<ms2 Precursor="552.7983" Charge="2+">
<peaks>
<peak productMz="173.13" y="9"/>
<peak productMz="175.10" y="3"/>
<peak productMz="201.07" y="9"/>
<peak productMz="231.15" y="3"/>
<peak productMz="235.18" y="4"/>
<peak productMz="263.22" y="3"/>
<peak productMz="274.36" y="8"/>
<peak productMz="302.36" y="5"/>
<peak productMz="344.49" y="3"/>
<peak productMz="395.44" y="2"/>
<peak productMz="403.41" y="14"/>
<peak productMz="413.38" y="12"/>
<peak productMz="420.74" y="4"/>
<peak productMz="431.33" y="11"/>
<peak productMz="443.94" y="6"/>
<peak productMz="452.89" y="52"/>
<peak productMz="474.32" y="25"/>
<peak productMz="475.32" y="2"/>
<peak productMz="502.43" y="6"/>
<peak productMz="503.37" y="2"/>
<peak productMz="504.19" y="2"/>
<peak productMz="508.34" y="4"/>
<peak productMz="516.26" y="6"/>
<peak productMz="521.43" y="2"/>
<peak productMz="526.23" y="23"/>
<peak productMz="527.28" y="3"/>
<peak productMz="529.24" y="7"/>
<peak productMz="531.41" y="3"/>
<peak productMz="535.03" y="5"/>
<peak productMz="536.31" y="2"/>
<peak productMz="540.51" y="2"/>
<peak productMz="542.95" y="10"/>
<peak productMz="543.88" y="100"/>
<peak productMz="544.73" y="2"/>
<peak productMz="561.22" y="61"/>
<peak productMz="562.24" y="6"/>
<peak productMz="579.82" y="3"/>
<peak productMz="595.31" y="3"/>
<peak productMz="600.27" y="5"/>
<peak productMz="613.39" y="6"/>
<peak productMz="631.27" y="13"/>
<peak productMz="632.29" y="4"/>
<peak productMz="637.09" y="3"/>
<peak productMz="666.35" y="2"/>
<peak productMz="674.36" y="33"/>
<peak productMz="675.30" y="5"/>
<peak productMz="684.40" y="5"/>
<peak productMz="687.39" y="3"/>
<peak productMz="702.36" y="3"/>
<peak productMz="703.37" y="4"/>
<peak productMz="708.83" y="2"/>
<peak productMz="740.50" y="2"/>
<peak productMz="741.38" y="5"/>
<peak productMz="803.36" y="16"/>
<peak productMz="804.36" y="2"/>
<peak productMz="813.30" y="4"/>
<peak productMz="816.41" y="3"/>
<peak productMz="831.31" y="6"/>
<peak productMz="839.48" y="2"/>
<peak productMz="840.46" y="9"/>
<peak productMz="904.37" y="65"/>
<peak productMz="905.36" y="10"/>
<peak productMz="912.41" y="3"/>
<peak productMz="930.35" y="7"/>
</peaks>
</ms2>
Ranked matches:
1) SITEISAEVR - 0.99
Modified residues: none
Calculated mass: 1103.5823 Da
Error: -0.2 ppm
Bonds covered: 8 of 9
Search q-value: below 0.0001
Measured neutral mass: 1103.582 Da
Residues the ladder does not order: S1-I2
Assigned peaks: {"y1": 175.10, "y4": 474.32, "y5": 561.22, "y6": 674.36, "y7": 803.36, "y8": 904.37, "y8 2+": 452.89, "b2": 201.07, "b4": 431.33, "b6": 631.27, "b7": 702.36, "b8": 831.31, "b9": 930.35, "b4-H2O": 413.38, "b5-H2O": 526.23, "b6-H2O": 613.39, "b7-H2O": 684.40, "b8-H2O": 813.30, "b9-H2O": 912.41, "a2": 173.13, "y3 or a4": 403.41, "p-H2O 2+": 543.88, "y4 13C": 475.32, "b5-H2O 13C": 527.28, "y5 13C": 562.24, "b6 13C": 632.29, "y6 13C": 675.30, "y7 13C": 804.36, "y8 13C": 905.36}

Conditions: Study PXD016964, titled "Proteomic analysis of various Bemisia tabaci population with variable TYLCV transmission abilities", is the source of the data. Taxon: Bemisia tabaci. Conditions of this sample: material: whole adult insects; medium: cotton seedlings. enzyme=trypsin. The peptides were measured on LTQ Orbitrap Velos. Expect fragment mass errors of up to 0.5 m/z.